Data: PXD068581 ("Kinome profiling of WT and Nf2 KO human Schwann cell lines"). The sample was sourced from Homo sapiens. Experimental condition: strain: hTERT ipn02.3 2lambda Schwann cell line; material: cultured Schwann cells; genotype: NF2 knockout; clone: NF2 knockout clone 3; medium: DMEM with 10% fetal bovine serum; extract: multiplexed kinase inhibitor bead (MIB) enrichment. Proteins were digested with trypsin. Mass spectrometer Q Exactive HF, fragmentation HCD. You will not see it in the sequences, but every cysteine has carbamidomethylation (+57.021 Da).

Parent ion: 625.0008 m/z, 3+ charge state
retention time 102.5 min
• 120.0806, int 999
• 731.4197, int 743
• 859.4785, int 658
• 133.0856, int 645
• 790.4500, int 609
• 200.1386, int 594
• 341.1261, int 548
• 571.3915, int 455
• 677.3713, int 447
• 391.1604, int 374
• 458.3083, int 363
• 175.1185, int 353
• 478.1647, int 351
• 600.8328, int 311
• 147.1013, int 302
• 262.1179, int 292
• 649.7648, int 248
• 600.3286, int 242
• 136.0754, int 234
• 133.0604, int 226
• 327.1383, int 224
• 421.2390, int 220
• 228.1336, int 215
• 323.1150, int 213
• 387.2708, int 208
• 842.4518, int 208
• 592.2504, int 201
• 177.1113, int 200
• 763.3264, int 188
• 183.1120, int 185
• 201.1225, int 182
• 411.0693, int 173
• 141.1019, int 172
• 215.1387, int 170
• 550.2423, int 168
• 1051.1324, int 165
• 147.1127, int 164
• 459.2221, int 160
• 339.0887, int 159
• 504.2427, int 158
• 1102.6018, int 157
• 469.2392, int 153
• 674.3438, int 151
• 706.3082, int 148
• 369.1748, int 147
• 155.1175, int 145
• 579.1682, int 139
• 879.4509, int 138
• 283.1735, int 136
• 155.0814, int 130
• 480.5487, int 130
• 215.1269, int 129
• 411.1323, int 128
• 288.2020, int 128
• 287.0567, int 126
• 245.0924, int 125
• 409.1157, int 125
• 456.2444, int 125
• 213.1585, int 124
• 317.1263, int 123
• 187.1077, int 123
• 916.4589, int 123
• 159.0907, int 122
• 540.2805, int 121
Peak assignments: {"y1": 175.12, "y2": 288.20, "y3": 387.27, "y4": 458.31, "y5": 571.39, "y6": 731.42, "y7": 859.48, "y10": 1102.60, "y11++": 600.33, "b2": 262.12, "b3": 391.16, "b4": 504.24, "b6": 674.34, "y7-NH3": 842.45, "b2-NH3": 245.09, "NEIV internal": 456.24, "PGSVQ internal": 469.24, "F immonium": 120.08, "y11++ 13C": 600.83}
Call: FNEIVAPGSVQCLAVLR (very strong, 99%)
Modifications: only the fixed ones
Elemental formula: C83H137N23O24S
Precursor mass error: -6.5 ppm
Source protein: Serine/threonine-protein kinase MRCK beta (CDC42BPB, Q9Y5S2)
Organism: Homo sapiens
Measured neutral mass: 1871.981 Da
Order taken from the database: F1-N2, V5-A6, G8-V10